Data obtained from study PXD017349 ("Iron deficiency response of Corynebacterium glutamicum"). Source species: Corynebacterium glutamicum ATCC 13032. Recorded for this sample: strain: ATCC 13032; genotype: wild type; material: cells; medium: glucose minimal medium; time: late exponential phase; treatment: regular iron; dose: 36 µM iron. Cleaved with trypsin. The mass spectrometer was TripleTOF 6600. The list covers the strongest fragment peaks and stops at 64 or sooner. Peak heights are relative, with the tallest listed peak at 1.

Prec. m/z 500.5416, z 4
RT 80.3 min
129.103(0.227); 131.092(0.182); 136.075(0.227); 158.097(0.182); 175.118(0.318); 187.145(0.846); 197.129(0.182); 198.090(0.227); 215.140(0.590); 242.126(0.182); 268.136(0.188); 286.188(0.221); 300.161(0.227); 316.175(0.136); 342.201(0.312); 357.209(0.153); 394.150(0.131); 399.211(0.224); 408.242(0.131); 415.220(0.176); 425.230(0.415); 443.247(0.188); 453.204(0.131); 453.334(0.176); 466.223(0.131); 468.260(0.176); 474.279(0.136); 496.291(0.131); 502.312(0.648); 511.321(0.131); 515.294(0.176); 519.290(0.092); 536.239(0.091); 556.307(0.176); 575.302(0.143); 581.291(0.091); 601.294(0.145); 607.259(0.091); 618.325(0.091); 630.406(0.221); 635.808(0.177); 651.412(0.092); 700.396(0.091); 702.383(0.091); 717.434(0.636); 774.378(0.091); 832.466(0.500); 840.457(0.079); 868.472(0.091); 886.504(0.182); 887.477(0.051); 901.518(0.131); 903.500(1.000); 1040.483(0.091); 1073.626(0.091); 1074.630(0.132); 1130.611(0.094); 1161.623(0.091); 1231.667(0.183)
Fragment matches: [(175.118, "y1"), (187.145, "a2"), (197.129, "b2-H2O"), (215.140, "b2"), (286.188, "y2-NH3"), (342.201, "internal IID"), (443.247, "b4"), (496.291, "parent-NH3++++"), (502.312, "y5"), (630.406, "y6"), (651.412, "b6-H2O"), (717.434, "y7"), (832.466, "y8"), (840.457, "b18-NH3++"), (903.500, "y9"), (1073.626, "y11"), (1231.667, "y13")]
Plausible peptides:
#1 TIIDLLVASGLADSKGAAKR (confidence 99%)
Modified residues: none; Chemical formula: C87H155N25O28; Calculated monoisotopic mass: 1998.1473 Da; Intensity explained: 50%; Backbone bonds with an ion: 10 of 19; Residues whose order the peaks leave open: T1-I2, I3-D4, L5-V7, A8-S9, G10-L11, G16-K19